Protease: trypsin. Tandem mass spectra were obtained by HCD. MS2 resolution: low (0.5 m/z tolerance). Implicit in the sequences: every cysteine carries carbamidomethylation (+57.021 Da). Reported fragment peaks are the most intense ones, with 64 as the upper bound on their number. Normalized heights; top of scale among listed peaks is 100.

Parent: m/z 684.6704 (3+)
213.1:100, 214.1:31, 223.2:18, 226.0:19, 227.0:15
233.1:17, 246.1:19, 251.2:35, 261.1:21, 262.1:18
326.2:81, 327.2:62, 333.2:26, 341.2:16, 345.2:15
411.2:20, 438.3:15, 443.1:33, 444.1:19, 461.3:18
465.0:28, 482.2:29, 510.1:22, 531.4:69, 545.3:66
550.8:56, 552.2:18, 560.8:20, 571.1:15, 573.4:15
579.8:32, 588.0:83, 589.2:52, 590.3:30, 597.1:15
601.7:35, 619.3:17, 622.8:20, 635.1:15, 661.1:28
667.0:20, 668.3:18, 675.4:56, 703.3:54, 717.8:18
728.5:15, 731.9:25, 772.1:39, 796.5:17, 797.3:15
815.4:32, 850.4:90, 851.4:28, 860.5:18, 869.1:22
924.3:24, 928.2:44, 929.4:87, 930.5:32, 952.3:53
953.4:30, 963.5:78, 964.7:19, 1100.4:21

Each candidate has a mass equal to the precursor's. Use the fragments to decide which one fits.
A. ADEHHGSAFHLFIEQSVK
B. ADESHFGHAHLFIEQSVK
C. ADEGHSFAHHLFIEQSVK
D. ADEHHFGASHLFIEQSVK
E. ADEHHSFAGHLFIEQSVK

C, which is ADEGHSFAHHLFIEQSVK. b and y ions matched: 20 for A, 19 for B, 24 for C, 20 for D and 21 for E.

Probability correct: 0.99
Fragment assignments: 246.1 is y2; 333.2 is y3; 461.3 is y4; 482.2 is a5 or y8^2; 510.1 is b5; 531.4 is b14^3; 545.3 is b10^2; 550.8 is y9^2; 560.8 is y14^3; 579.8 is y15^3; 590.3 is y5; 597.1 is b6; 601.7 is b11^2; 619.3 is y10^2; 622.8 is y16^3; 661.1 is y17^3; 675.4 is b12^2; 703.3 is y6; 728.5 is y12^2; 731.9 is b13^2; 772.1 is y13^2; 796.5 is b14^2; 815.4 is b8; 850.4 is y7; 851.4 is y7 M+1; 860.5 is b15^2; 869.1 is y15^2; 952.3 is b9; 963.5 is y8; 964.7 is y8 M+1; 1100.4 is y9